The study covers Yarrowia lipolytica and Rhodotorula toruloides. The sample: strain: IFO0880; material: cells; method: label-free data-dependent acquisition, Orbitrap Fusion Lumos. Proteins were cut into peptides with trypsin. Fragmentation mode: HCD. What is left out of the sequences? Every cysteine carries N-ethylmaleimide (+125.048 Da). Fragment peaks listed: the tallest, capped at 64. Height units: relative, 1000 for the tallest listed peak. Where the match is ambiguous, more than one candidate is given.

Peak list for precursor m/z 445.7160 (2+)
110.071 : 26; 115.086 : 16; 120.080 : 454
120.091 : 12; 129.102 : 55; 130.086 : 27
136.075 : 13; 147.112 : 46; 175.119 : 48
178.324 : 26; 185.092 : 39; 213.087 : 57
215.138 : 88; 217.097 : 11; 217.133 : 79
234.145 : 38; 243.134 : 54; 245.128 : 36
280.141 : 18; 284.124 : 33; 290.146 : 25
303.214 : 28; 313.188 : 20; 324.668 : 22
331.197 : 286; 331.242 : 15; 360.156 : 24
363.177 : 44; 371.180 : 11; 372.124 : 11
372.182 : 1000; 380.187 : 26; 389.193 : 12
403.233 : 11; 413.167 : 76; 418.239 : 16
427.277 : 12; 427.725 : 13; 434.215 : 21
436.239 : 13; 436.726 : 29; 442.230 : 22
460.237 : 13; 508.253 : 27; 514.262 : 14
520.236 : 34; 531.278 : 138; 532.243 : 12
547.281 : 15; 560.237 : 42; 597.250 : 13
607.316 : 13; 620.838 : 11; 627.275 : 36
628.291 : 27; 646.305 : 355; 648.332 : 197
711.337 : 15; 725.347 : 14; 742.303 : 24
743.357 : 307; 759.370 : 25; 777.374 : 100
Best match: FPDAEPSK
Est. probability: 99%
Mods: none | Molecular formula: C40H59N9O14 | Monoisotopic mass: 889.4181 Da | Error: -0.8 ppm | Matched intensity: 75% | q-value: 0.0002 | Neutral mass: 889.417 Da
Peak annotations: {"120.080": "imm F", "129.102": "y1-H2O", "130.086": "y1-NH3", "147.112": "y1", "185.092": "int. PS", "213.087": "int. PD", "217.133": "a2", "234.145": "y2", "245.128": "b2", "284.124": "int. PDA", "313.188": "y3-H2O", "331.197": "y3", "360.156": "b3", "363.177": "y7-H2O^2", "372.182": "y7^2", "413.167": "int. PDAE", "442.230": "y4-H2O", "460.237": "y4", "531.278": "y5", "532.243": "a5", "560.237": "b5", "597.250": "int. PDAEPS", "628.291": "y6-H2O", "646.305": "y6", "725.347": "y7-H2O", "743.357": "y7"}